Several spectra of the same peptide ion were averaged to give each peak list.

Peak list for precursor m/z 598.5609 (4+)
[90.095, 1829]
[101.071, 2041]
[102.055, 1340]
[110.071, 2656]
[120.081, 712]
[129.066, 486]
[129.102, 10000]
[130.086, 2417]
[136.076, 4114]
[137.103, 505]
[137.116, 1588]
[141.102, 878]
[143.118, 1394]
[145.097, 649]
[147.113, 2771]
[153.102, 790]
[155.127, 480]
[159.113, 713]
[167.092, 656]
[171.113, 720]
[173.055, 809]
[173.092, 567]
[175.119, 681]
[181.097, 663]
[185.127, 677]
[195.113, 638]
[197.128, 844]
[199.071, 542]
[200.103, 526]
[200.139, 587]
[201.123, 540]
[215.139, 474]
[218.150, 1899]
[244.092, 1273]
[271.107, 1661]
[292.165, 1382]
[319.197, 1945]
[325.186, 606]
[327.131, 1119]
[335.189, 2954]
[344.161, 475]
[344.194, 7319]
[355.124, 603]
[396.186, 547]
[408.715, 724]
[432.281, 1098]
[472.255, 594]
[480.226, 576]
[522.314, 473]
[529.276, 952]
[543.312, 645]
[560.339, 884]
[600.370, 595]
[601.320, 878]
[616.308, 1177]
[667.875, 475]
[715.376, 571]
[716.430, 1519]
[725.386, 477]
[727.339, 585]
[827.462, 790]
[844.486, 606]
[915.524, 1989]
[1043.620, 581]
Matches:
1. M[Oxidation]PYK[Label:13C(6)15N(2)]GDNINGAYKAQGVQLTAK - good
Modifications: oxidation on M1 and a heavy SILAC label on K4
Chemical formula: C98[13C]6H167N27[15N]2O33S
Calculated mass: 2390.2144 Da
Intensity explained: 44%
Bonds covered: 10 of 21
Residues the ladder does not order: M1-N9, G10-Y12, G16-V17
Peak assignments:
y1	147.113
y2	218.150
y3	319.197
y4	432.281
y5	560.339
y7	716.430
y8	844.486
y9	915.524
y10	1043.620
y10(2+)	522.314
y13(2+)	667.875
y1-H2O	129.102
y1-NH3	130.086
y2-H2O	200.139
y2-NH3	201.123
y5-NH3	543.312
y8-NH3	827.462
b2-CH4SO	181.097
b3-CH4SO	344.161
Q immonium	101.071
Y immonium	136.076

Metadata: Sample from Escherichia coli. The experiment used HCD for fragmentation.